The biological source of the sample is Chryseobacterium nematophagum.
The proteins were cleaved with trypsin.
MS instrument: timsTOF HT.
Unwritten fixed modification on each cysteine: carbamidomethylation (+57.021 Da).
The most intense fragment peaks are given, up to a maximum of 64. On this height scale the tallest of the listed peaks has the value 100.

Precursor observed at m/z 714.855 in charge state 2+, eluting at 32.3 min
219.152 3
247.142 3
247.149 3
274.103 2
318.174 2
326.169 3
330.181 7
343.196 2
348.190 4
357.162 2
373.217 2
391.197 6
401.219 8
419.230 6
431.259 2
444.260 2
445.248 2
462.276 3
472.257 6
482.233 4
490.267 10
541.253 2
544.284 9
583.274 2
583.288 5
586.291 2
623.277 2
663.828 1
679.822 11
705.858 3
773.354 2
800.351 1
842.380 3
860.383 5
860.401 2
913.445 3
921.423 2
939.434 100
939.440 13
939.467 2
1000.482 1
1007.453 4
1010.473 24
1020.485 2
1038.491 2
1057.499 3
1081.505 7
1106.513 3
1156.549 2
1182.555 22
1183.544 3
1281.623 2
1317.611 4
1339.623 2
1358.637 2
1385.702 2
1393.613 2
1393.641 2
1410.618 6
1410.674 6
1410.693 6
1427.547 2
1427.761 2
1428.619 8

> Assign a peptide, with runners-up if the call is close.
{"FVTAAPQMTYSGR": "99%"}

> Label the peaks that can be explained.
{"939.434": "y8", "1010.473": "y9", "1182.555": "y11", "490.267": "b5", "401.219": "b4-H2O", "1081.505": "y10", "330.181": "b3-H2O", "419.230": "b4", "472.257": "b5-H2O", "583.288": "y5", "348.190": "b3", "482.233": "y4", "842.380": "y7", "247.142": "b2", "705.858": "prec-H2O++", "219.152": "a2", "1281.623": "y12", "343.196": "internal VTAA", "921.423": "y8-H2O", "583.274": "y11-NH3++", "541.253": "y10++"}

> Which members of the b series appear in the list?
b2, b3, b4 and b5.

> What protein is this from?
T9SS C-terminal target domain-containing protein (D1632_11065, A0A3M7LF51), residues 466 to 478 (other genes whose proteins hold it: 1).

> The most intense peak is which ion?
The annotation at m/z 939.434 is y8, which stands for the last 8 residues (PQMTYSGR), charge 1+.

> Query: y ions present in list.
y4, y5, y7, y8, y9, y10, y11 and y12.